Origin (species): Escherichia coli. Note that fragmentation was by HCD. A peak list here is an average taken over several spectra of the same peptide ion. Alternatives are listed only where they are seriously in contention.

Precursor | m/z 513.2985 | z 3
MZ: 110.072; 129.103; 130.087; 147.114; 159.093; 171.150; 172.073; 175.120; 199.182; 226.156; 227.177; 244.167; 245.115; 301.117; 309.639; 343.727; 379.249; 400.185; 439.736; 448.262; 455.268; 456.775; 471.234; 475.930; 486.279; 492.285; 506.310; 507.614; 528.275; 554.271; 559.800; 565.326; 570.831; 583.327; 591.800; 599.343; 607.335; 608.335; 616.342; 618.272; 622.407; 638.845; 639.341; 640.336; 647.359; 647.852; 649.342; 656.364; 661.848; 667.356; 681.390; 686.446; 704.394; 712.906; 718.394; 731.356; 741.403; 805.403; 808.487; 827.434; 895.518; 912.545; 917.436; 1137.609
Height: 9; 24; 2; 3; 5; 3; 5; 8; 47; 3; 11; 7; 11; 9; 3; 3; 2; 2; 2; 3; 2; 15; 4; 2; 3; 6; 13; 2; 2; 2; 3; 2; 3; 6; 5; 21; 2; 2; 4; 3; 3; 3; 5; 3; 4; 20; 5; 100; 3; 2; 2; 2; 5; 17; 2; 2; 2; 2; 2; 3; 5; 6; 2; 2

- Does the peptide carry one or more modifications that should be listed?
  None to report.

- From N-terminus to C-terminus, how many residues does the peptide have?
  It has 14 residues.

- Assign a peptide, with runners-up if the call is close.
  {"IINGEVPEGLKGRR": "high"}

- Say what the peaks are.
  175.120 is y1+, 686.446 is y6+, 343.727 is y6++, 912.545 is y8+, 456.775 is y8++, 506.310 is y9++, 570.831 is y10++, 599.343 is y11++, 656.364 is y12++, 712.906 is y13++, 227.177 is b2+, 895.518 is y8-NH3+, 448.262 is y8-NH3++, 647.359 is y12-H2O++, 647.852 is y12-NH3++, 704.394 is y13-NH3++, 199.182 is a2+, 172.073 is int NG, 301.117 is int NGE, 400.185 is int NGEV